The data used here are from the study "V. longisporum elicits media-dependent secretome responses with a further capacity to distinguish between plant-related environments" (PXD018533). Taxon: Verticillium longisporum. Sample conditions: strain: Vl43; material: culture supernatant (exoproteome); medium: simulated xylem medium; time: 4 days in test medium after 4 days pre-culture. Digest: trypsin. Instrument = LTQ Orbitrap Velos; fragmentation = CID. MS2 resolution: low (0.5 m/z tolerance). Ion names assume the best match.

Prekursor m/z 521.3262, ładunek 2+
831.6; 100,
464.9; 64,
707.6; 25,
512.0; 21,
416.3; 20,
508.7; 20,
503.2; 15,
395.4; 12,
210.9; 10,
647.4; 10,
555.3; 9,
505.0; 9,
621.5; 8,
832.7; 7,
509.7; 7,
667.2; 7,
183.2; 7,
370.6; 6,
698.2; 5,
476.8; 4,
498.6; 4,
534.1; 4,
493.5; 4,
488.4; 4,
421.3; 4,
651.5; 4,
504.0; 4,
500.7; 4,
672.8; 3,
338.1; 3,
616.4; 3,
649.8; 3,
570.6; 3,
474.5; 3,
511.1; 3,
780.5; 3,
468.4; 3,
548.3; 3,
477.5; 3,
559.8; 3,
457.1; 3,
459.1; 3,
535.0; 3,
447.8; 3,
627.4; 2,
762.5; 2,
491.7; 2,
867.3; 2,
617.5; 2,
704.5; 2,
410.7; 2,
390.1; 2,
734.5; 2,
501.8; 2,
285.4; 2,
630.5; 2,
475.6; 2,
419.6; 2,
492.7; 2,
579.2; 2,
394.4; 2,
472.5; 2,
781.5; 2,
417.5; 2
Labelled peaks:
395.4	y3 +GYR
621.5	y5 +IL
734.5	y6 +I
831.6	y7 +P
416.3	y7^2+
464.9	y8^2+ +P
210.9	b2 +LP
421.3	b4 +PI
647.4	b6 +IL
704.5	b7 +G
183.2	a2
832.7	y7 isotope
Shortlist:
1. LPPIILGYR, probability 99%
Modifications: none
Molecular formula: C51H84N12O11
Calculated monoisotopic mass: 1040.6383 Da
Precursor error: -0.4 ppm
Backbone bonds with an ion: 6 of 8
Measured neutral mass: 1040.638 Da
Residues whose order the peaks leave open: Y8-R9